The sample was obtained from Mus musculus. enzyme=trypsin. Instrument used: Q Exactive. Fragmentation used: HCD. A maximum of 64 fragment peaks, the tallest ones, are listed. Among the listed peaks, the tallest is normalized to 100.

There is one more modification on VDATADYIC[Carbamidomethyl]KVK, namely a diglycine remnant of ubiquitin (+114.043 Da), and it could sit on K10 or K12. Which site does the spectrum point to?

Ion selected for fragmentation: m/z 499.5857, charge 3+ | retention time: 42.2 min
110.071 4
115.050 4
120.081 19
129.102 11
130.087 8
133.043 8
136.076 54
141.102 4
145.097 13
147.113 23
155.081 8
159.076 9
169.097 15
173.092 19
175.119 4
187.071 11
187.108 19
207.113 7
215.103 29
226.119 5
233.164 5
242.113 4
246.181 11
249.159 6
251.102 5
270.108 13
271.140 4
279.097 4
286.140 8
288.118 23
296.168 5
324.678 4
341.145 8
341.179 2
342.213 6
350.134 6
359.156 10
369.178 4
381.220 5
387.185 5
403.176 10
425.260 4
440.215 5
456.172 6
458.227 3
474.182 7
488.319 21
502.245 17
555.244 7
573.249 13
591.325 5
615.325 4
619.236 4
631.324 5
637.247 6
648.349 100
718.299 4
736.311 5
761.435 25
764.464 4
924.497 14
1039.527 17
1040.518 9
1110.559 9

y1 at 147.113 and y2 at 246.181 can be matched with the modification on K10, but not with it on K12. The site of modification is K10; the peptide is VDATADYIC[Carbamidomethyl]K[GG]VK.

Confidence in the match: confident
Explained peaks:
648.35 y4
136.08 immonium Y
215.10 b2
761.44 y5
288.12 internal DAT
147.11 y1
488.32 y3
187.11 a2
173.09 internal AT
502.25 internal C[Carbamidomethyl]K[GG]V
1039.53 y7
924.50 y6
573.25 b6
270.11 internal DAT-H2O
145.10 internal AT-CO
187.07 internal DA
129.10 y1-H2O
246.18 y2
403.18 internal C[Carbamidomethyl]K[GG]
359.16 internal DATA
1110.56 y8
159.08 internal DA-CO
130.09 y1-NH3
155.08 internal AT-H2O
286.14 b3
133.04 immonium C(cam)
555.24 b6-H2O
342.21 internal K[GG]V
350.13 internal ADY
631.32 y4-NH3
736.31 b7
251.10 internal DY-CO
387.19 b4
381.22 y5^2
440.22 b5-H2O
615.33 internal IC[Carbamidomethyl]K[GG]V
324.68 y4^2
718.30 b7-H2O
279.10 internal DY
369.18 b4-H2O
458.23 b5